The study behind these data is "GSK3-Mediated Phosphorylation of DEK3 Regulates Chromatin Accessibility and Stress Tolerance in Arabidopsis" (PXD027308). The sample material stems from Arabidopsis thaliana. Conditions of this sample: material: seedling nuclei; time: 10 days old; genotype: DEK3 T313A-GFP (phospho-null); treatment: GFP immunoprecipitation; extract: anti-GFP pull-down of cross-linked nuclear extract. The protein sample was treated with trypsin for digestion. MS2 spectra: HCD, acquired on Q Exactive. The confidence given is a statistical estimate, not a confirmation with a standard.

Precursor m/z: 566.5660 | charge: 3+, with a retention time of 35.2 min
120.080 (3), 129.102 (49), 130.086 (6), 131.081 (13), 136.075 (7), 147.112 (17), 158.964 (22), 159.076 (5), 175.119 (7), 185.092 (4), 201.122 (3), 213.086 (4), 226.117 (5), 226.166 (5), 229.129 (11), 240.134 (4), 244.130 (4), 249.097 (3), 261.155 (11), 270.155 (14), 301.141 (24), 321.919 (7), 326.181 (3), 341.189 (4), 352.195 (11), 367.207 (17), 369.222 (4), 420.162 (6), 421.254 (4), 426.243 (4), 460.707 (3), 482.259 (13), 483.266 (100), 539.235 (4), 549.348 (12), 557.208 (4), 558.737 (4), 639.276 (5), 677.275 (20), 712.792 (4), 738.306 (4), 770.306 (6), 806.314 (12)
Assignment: GTDM[Oxidation]DEKVEN[Deamidated]GDENK, 90%
PTMs: oxidation on M4 and deamidation on N10; Theoretical neutral mass: 1696.6734 Da; Explained intensity: 33%; Cleavages seen: 7 of 14; Measured neutral mass: 1696.676 Da
Fragment matches: [(147.112, "y1"), (261.155, "y2"), (131.081, "y2(2+)"), (677.275, "y6"), (806.314, "y7"), (639.276, "y11(2+)"), (712.792, "y12(2+)"), (770.306, "y13(2+)"), (159.076, "b2"), (129.102, "y1-18"), (130.086, "y1-17"), (244.130, "y2-17"), (738.306, "y13-64(2+)")]